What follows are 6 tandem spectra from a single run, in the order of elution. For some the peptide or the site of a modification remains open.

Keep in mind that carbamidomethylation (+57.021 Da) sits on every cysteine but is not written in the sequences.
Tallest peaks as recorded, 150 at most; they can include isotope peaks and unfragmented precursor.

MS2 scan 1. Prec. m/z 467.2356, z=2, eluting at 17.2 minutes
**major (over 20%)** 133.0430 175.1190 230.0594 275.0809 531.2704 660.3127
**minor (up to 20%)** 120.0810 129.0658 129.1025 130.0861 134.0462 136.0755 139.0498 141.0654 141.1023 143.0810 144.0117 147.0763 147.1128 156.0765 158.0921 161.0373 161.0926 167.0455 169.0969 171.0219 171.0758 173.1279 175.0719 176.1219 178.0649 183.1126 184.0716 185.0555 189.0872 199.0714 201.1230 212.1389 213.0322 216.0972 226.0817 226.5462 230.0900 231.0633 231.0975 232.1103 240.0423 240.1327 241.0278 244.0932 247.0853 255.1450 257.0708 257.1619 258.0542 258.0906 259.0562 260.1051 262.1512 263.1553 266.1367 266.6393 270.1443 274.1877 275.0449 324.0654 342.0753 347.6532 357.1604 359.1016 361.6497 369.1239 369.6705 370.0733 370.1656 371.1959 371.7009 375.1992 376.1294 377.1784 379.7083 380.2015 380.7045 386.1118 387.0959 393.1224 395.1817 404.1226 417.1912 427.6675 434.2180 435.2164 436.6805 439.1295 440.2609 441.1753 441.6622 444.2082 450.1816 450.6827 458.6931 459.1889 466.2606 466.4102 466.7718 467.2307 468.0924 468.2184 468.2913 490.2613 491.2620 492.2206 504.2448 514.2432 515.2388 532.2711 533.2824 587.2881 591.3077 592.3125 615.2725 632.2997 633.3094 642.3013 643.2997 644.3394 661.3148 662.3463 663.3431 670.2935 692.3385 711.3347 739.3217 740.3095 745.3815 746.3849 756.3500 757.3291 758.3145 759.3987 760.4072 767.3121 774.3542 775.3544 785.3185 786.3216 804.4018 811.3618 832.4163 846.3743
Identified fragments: 175.1190 y1, 375.1992 y3, 504.2448 y4, 632.2997 y5, 745.3815 y6, 832.4163 y7, 189.0872 b2, 158.0921 y1-NH3, 615.2725 y5-NH3, 171.0758 b2-H2O, 161.0926 a2, 176.1219 y1 M+1, 746.3849 y6 M+1
Top hit: TSLQEAER
Reliability: 90%
Matched intensity: 8%
Neutral mass: 932.457 Da
Residues the ladder does not order: A6-E7

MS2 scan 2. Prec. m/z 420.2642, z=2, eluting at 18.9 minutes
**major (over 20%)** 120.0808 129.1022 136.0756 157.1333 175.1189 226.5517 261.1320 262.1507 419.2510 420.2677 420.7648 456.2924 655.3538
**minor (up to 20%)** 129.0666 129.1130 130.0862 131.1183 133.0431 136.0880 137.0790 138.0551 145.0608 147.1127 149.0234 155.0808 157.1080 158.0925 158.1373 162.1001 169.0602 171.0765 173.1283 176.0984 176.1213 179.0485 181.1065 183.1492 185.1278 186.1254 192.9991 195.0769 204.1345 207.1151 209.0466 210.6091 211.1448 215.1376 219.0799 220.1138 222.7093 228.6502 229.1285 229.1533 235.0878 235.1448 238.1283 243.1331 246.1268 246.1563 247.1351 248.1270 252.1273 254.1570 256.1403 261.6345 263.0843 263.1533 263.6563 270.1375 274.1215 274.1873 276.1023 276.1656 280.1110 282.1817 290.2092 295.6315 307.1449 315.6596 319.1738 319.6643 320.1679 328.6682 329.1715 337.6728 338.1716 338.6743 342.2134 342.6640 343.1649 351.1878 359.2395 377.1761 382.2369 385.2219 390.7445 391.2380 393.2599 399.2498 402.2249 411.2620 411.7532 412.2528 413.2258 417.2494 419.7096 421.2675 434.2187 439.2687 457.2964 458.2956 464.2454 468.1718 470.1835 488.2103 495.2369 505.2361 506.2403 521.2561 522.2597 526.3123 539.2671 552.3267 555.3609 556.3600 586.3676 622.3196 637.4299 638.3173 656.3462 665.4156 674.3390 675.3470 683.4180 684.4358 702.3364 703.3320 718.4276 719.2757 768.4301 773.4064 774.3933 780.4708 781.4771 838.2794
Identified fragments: 175.1189 y1, 586.3676 y5, 683.4180 y6, 342.2134 y6(2+), 552.3267 b5, 665.4156 b6, 157.1080 y1-H2O, 158.0925 y1-NH3, 385.2219 y3-NH3, 129.1130 a1, 411.2620 parent-H2O(2+), 411.7532 parent-NH3(2+), 420.2677 parent(2+), 176.1213 y1 M+1, 412.2528 parent-NH3(2+) M+1
Top hit: RPLANLR
Reliability: 80%
Neutral mass: 838.514 Da

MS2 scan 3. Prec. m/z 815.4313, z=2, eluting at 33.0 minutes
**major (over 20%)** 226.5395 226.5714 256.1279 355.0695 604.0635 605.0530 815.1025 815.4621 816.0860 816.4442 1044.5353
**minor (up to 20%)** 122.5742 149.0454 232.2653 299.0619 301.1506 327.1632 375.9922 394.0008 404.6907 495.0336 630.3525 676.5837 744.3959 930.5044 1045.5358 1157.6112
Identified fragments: 630.3525 y5, 744.3959 y6, 930.5044 y8, 1044.5353 y9, 1157.6112 y10, 256.1279 b3-H2O, 327.1632 b4-H2O, 301.1506 internal TAQ, 1045.5358 y9 M+1
Top hit: ATTAQLNSVNQNIQK
Reliability: 90%
Matched intensity: 22%
Neutral mass: 1628.848 Da
Residues the ladder does not order: A1-Q5, S8-V9, Q11-K15

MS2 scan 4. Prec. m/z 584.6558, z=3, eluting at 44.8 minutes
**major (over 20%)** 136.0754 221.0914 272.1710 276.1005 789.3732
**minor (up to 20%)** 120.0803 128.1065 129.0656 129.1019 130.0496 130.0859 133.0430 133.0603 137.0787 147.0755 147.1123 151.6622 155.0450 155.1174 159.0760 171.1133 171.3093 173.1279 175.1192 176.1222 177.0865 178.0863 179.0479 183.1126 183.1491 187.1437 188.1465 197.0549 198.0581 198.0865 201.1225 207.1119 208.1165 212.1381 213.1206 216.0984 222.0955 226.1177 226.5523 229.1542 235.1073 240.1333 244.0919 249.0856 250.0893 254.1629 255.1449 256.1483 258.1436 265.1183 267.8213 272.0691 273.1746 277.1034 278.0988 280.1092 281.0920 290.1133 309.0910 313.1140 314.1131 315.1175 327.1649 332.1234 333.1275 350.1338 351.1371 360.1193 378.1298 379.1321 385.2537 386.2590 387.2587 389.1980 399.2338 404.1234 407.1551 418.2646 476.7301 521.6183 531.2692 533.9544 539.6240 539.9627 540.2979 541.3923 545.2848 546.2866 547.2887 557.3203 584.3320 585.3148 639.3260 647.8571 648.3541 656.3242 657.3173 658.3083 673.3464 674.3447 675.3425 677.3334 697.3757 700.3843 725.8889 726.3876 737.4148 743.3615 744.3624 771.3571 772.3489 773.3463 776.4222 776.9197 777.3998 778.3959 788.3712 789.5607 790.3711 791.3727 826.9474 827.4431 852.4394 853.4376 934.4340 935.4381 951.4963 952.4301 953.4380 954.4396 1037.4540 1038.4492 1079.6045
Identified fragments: 147.1123 y1, 418.2646 y4, 737.4148 y7, 852.4394 y8, 951.4963 y9, 1079.6045 y10, 540.2979 y10(2+), 647.8571 y12(2+), 697.3757 y13(2+), 725.8889 y14(2+), 776.4222 y15(2+), 826.9474 y16(2+), 201.1225 b2, 545.2848 b6, 673.3464 b7, 129.1019 y1-H2O, 130.0859 y1-NH3, 229.1542 y2-NH3, 639.3260 y12-NH3(2+), 183.1126 b2-H2O, 656.3242 b7-NH3, 173.1279 a2, 240.1333 internal TGV-H2O, 258.1436 internal TGV, 136.0754 imm(Y), 137.0787 imm(Y) M+1, 648.3541 y12(2+) M+1, 726.3876 y14(2+) M+1, 776.9197 y15(2+) M+1, 827.4431 y16(2+) M+1, 853.4376 y8 M+1
Top hit: VTTGVSQKVDGYVATVK
Reliability: 99%
Matched intensity: 22%
Neutral mass: 1750.946 Da
Residues the ladder does not order: G11-V13, A14-V16

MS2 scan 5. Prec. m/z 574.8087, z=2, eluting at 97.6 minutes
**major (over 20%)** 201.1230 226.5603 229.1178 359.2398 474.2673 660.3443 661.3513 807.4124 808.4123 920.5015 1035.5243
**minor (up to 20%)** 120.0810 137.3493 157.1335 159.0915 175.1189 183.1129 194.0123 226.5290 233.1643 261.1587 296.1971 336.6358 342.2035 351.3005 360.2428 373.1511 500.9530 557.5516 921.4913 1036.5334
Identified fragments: 175.1189 y1, 359.2398 y3, 474.2673 y4, 660.3443 y5, 807.4124 y6, 920.5015 y7, 1035.5243 y8, 229.1178 b2, 342.2035 b3, 201.1230 a2, 233.1643 internal IF-CO, 261.1587 internal IF, 373.1511 internal WDA, 120.0810 imm(F), 159.0915 imm(W), 360.2428 y3 M+1, 661.3513 y5 M+1, 808.4123 y6 M+1, 1036.5334 y8 M+1
Top hit: LDIFWDALR
Reliability: 99%
Matched intensity: 77%
Neutral mass: 1147.603 Da
Residues the ladder does not order: A7-L8

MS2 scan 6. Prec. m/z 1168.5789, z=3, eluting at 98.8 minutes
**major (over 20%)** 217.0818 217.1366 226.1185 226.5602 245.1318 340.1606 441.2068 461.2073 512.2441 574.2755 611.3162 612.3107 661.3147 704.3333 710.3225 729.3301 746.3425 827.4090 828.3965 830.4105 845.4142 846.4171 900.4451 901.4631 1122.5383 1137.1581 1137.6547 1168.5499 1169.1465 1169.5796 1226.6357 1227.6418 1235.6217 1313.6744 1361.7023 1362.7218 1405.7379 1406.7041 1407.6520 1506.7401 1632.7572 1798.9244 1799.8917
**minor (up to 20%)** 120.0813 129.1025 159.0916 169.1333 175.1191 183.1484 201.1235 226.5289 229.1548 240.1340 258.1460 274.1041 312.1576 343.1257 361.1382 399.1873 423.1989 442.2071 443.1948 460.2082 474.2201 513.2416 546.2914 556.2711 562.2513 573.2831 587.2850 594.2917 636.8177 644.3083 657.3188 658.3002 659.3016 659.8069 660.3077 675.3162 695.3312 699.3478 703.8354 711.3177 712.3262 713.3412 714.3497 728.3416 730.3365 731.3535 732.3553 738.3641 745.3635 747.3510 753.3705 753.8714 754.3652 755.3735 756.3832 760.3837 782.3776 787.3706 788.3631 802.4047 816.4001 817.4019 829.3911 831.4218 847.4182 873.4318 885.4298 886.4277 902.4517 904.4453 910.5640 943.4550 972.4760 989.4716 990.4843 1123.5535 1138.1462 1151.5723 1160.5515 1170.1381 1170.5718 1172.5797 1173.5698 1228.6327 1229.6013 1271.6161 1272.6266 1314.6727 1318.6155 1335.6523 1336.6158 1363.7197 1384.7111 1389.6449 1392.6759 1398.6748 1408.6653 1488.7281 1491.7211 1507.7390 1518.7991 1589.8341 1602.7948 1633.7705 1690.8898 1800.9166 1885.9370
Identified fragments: 1226.6357 y10, 1313.6744 y11, 1384.7111 y12, 1602.7948 y14, 1885.9370 y17, 245.1318 b2, 461.2073 b4, 129.1025 y1-H2O, 229.1548 y2-NH3, 443.1948 b4-H2O, 217.1366 a2, 120.0813 imm(F), 159.0916 imm(W), 1227.6418 y10 M+1, 1314.6727 y11 M+1
Top hit: MIDTLFNGLAVEQWSPVSMASPYYNDKVTVK
Reliability: 60%
Neutral mass: 3502.715 Da

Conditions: Sample: Fervidobacterium changbaicum. Comparative shotgun proteomics of the thermophilic bacterium Fervidobacterium changbaicum CBS-1 grown anaerobically on chicken feather or glucose as sole carbon source. Cellular proteome and exoproteome were analysed to find enzymes involved in feather keratin degradation. Sample details: strain: CBS-1; genome: CP026721. Proteolysis was carried out with trypsin. Acquisition instrument: Orbitrap Exploris 480.